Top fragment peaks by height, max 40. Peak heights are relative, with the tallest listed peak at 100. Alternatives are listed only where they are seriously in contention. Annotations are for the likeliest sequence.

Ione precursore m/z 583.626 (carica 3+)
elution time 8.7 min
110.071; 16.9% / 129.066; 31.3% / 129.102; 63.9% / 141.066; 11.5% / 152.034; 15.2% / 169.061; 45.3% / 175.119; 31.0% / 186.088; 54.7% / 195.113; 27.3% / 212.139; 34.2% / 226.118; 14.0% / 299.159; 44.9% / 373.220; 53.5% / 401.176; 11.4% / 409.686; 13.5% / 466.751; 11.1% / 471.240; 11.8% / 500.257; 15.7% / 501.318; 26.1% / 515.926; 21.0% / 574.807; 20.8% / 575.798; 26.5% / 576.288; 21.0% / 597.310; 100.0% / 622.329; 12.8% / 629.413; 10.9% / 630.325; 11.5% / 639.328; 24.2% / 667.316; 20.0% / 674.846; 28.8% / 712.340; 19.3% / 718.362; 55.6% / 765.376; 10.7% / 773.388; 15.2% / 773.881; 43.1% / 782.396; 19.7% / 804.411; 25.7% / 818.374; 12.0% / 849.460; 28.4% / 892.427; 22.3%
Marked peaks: 175.119 [y1 +R], 373.220 [y3 +PT], 501.318 [y4 +K], 629.413 [y5 +K], 574.807 [y9++], 639.328 [y10++ +E], 674.846 [y11++ +A], 718.362 [y12++ +S], 782.396 [y13++ +Q], 186.088 [b2 +GQ], 401.176 [b4 +QS], 630.325 [y10-H2O++], 773.388 [y13-H2O++], 773.881 [y13-NH3++], 169.061 [b2-NH3]
Best match: GQQSAEEENFKKPTR
Confidence: 99%
Other candidates: none
Modified residues: none
Monoisotopic mass: 1747.8489 Da
Matched intensity: 42%
Source protein: Mortality factor 4-like protein 2 (MORF4L2, Q15014)
Precursor neutral mass: 1747.856 Da

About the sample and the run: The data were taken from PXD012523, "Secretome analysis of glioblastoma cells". The sample is from Homo sapiens. For digestion, trypsin was used. Fragmentation was carried out by HCD, with Q Exactive as the instrument.